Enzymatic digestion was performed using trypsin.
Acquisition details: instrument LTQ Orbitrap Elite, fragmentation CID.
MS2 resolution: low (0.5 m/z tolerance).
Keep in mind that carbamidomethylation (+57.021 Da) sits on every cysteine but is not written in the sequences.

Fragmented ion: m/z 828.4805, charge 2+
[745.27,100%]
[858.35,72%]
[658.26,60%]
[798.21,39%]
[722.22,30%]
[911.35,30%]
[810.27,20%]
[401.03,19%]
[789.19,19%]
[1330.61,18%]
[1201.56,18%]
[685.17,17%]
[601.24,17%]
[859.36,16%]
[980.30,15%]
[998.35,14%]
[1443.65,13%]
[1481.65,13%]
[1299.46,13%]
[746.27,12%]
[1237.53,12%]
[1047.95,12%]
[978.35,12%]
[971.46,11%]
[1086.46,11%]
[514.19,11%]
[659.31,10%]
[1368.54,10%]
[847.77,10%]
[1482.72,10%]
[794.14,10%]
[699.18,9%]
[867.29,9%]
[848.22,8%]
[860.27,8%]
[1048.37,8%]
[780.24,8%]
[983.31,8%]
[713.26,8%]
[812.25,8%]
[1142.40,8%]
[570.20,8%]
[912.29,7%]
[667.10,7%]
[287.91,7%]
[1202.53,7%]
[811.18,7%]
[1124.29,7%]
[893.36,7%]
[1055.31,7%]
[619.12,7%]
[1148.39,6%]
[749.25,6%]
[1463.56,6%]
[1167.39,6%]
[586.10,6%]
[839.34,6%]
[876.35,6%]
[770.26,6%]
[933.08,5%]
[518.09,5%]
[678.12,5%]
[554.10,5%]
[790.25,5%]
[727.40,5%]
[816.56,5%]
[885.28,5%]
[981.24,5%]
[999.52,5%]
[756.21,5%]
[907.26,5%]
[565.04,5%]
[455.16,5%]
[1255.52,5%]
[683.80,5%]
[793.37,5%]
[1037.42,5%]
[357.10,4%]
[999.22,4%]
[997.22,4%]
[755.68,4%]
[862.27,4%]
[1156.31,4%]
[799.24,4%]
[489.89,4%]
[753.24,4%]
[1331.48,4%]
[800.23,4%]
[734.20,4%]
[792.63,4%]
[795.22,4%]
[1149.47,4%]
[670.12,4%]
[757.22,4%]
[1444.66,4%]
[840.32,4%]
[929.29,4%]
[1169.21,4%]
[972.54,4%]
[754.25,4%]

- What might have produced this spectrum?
  IVLEDDILSGSILIR
Reliability: 0.99
Close rivals: nothing close

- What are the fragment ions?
  745.27 → y7
858.35 → y8
658.26 → y6
798.21 → b7
722.22 → y13 2+
911.35 → b8
401.03 → y3
1330.61 → y12
1201.56 → y11
685.17 → b6
601.24 → y5
859.36 → y8 13C
980.30 → b9-H2O
998.35 → b9
1443.65 → y13
1481.65 → b14
746.27 → y7 13C
1237.53 → b12-H2O
971.46 → y9
1086.46 → y10
514.19 → y4
659.31 → y6 13C
1368.54 → b13
1482.72 → b14 13C
780.24 → b7-H2O
1142.40 → b11
570.20 → b5
912.29 → b8 13C
667.10 → b6-H2O
287.91 → y2
1202.53 → y11 13C
893.36 → b8-H2O
1055.31 → b10
770.26 → a7
981.24 → b9-H2O 13C
455.16 → b4
1255.52 → b12
1037.42 → b10-H2O
999.22 → b9 13C
799.24 → b7 13C
1331.48 → y12 13C
1444.66 → y13 13C
972.54 → y9 13C

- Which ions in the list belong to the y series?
  y2, y3, y4, y5, y6, y7, y8, y9, y10, y11, y12 and y13.

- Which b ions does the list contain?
  b4, b5, b6, b7, b8, b9, b10, b11, b12, b13 and b14.

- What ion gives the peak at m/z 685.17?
  Ion: b6. m/z: 685.17. Corresponds to the first 6 residues (IVLEDD), charge 1+.